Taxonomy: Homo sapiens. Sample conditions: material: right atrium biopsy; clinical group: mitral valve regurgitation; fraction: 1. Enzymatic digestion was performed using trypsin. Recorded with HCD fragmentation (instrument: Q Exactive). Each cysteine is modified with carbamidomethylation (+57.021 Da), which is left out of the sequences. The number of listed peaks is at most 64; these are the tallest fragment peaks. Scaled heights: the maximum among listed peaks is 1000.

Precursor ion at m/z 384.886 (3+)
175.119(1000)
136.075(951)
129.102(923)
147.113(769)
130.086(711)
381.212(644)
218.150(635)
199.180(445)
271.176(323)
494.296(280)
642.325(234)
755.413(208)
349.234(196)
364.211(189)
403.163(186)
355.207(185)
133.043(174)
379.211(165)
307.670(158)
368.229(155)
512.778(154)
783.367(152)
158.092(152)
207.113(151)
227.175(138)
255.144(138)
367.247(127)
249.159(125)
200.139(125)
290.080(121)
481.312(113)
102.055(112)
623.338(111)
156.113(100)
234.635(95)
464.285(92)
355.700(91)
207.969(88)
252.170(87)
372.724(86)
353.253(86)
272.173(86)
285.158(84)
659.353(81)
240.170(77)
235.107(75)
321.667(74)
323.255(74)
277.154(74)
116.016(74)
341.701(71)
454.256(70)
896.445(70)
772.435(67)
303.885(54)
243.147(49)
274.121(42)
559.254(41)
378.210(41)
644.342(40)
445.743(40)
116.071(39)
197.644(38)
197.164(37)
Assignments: y1 = 147.113; y2 = 218.150; y3 = 381.212; y4 = 494.296; y5 = 623.338; y6 = 783.367; y7 = 896.445; y8^2+ = 512.778; b2^2+ = 129.102; b5 = 659.353; b6 = 772.435; y1-NH3 = 130.086; y2-H2O = 200.139; b2-NH3 = 240.170; b3-NH3 = 353.253; b5-NH3 = 642.325; b5-NH3^2+ = 321.667; b6-NH3 = 755.413; b6-NH3^2+ = 378.210; precursor-NH3^3+ = 379.211; internal YA-CO = 207.113; internal YA = 235.107; internal LY-CO = 249.159; internal IC = 274.121; internal LY = 277.154; internal CE = 290.080; internal ICE = 403.163; imm E = 102.055; imm C(cam) = 133.043; imm Y = 136.075
Rank 1: KKICELYAK
Confidence: 60%
Could also be: KKLCELYAK (40%)
Observed mass: 1151.636 Da